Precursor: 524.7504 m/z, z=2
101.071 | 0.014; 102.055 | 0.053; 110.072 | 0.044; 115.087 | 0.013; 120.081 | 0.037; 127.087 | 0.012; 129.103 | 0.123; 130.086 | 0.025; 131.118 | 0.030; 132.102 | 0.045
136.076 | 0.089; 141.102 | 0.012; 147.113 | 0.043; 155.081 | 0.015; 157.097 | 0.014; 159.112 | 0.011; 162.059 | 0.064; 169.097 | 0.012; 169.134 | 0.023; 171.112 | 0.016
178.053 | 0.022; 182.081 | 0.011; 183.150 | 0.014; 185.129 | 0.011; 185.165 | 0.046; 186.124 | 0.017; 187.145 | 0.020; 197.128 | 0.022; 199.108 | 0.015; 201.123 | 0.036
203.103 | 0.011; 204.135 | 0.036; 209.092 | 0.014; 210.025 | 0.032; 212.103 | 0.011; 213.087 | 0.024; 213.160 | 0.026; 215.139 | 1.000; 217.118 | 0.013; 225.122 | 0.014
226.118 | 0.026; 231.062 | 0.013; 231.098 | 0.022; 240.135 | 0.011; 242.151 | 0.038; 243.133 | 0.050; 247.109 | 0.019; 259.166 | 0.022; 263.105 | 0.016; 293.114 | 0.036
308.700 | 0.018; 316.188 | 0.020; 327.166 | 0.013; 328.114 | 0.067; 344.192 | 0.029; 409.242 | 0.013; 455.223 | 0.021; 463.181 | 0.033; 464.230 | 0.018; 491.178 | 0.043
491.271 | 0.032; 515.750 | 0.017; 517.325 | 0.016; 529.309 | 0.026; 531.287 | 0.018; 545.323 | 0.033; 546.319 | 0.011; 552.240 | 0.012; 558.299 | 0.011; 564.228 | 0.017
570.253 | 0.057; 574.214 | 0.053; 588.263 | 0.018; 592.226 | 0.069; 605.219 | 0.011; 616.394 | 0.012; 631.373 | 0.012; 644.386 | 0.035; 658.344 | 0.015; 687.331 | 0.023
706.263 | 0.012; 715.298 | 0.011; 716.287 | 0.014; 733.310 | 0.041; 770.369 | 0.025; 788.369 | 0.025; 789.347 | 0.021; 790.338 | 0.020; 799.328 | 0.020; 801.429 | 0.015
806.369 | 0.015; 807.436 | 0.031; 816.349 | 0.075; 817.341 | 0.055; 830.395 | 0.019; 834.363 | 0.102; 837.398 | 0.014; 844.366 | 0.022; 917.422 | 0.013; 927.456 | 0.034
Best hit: KNPDDYTPV (prob. 98%)
Modified residues: none
Explained intensity: 50%
Backbone bonds with an ion: 5 of 8
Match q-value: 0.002
Source protein: Deubiquitinating protein VCPIP1 (VCPIP1, Q96JH7)
Protein positions: 658-666
Cleavage: one end was not made by the enzyme
Order not fixed by the main ion series: K1-N2, P3-D4, P8-V9
Peak assignments:
Y immonium 136.076
internal TP-CO 171.112
y2-H2O 197.128
internal TP 199.108
internal NP 212.103
internal PD 213.087
y2 215.139
b2-NH3 226.118
internal DD 231.062
y3 316.188
internal PDD 328.114
b4 455.223
internal PDDY 491.178
prec-H2O++ 515.750
b5-H2O 552.240
b5 570.253
internal PDDYT 592.226
b6-H2O 715.298
b6-NH3 716.287
b6 733.310
y7 806.369
b7-H2O 816.349
b7-NH3 817.341
b7 834.363

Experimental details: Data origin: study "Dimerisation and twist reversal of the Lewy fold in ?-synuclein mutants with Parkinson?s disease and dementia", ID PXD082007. Sample organism: Homo sapiens. Proteolytic enzyme: trypsin. Fragment ions were generated by HCD.